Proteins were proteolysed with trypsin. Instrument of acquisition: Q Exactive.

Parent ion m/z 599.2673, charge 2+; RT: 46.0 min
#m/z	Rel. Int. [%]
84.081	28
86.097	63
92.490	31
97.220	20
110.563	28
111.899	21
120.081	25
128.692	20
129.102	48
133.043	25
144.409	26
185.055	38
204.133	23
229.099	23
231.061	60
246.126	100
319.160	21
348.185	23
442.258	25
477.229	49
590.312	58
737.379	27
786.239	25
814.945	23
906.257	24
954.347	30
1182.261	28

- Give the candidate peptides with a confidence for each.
  DDETFIESNK 0.99

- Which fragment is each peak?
  348.185 = y(3), 477.229 = y(4), 590.312 = y(5), 737.379 = y(6), 231.061 = b(2), 129.102 = y(1)-18, 84.081 = Imm-K-17, 86.097 = Imm-L/I, 120.081 = Imm-F

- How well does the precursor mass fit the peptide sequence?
  m/z (calc) = 599.2671; error = +0.3 ppm.

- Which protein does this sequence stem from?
  Hephaestin (CP, A0A671YT73), residues 950 to 959.

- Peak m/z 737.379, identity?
  The signal at m/z 737.379 corresponds to y(6), namely the last 6 residues (FIESNK), charge 1+.